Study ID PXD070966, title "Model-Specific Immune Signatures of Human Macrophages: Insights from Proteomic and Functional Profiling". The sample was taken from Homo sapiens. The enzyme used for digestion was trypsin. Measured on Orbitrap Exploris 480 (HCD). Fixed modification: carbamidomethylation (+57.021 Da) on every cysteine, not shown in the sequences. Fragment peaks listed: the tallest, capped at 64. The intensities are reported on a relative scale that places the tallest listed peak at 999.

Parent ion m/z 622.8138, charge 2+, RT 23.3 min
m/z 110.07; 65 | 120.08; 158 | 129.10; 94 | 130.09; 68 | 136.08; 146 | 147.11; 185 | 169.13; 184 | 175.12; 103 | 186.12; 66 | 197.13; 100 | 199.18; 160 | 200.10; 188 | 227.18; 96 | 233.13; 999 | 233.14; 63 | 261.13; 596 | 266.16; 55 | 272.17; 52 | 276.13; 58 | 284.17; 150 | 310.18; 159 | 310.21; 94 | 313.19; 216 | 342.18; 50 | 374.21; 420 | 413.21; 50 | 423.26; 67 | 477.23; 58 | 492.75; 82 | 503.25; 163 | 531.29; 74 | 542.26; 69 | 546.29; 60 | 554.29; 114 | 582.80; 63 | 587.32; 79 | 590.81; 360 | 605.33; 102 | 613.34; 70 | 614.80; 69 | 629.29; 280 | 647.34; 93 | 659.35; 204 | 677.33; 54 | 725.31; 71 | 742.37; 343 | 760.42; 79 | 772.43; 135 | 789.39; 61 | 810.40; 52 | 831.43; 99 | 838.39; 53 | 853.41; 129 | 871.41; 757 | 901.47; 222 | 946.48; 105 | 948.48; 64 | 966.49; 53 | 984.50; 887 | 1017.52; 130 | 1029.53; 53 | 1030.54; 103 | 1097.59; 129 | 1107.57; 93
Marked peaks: imm H 110.07, y1-H2O 129.10, y1-NH3 130.09, y1 147.11, b2-CH4SO 197.13, int. LL-CO 199.18, int. LL 227.18, a2 233.13, b2 261.13, y2-H2O 266.16, y2 284.17, b3-CH4SO 310.21, b3 374.21, y3 413.21, y8 2+ 492.75, b4 503.25, y4 542.26, p-CH4SO 2+ 590.81, y5 629.29, y6 742.37, y7-H2O 853.41, y7 871.41, y8-H2O 966.49, y8 984.50, y9 1097.59
Shortlist:
- M(ox)LLELSEEHK, 99%
Modifications: oxidation on M1
Explained intensity: 62%
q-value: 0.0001
Protein's organism: Homo sapiens
Precursor neutral mass: 1243.613 Da
Residues whose order the peaks leave open: none